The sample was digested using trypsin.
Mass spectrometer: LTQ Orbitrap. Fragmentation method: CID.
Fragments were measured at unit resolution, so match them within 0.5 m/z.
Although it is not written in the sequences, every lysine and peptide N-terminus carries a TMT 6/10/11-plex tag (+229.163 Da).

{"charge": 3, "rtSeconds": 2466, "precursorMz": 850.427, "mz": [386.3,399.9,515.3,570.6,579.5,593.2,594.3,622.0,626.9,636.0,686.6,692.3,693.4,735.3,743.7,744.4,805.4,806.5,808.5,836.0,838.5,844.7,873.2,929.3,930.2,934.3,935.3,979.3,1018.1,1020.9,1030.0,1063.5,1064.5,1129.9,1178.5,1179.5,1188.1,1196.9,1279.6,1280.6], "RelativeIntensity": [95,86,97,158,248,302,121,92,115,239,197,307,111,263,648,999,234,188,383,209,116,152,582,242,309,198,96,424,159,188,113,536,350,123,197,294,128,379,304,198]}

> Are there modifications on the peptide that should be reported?
None to report.

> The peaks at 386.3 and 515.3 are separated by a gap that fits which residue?
It works out to 129.0, which fits glutamate (E) (residue mass 129.0).

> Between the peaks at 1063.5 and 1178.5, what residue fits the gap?
Gap: 115.0 | Match: aspartate (D) | Residue mass: 115.0

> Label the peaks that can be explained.
593.2: y5+ | 692.3: y6+ +V | 805.4: y7+ +L | 934.3: y8+ +E | 1063.5: y9+ +E | 1178.5: y10+ +D | 1279.6: y11+ +T | 1018.1: y19++ | 386.3: b1+ +R | 515.3: b2+ +E | 399.9: b5++ +PGE | 579.5: b9++ | 636.0: b10++ +L | 686.6: b11++ +T | 743.7: b12++ +D | 808.5: b13++ +E | 873.2: b14++ +E | 929.3: b15++ +L | 979.3: b16++ +V | 1030.0: b17++ +T | 1188.1: b20++ +MSV | 626.9: b10-H2O++ | 735.3: b12-NH3++ or b12-H2O++ | 1020.9: b17-NH3++ or b17-H2O++ | 1179.5: b20-NH3++ or b20-H2O++ | 844.7: parent-H2O+++ | 693.4: y6+ 13C | 935.3: y8+ 13C | 1064.5: y9+ 13C | 1280.6: y11+ 13C

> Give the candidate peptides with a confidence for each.
REPGENGTSLTDEELVTMSVR (confidence 99%)

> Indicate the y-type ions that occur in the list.
y5, y6, y7, y8, y9, y10, y11 and y19.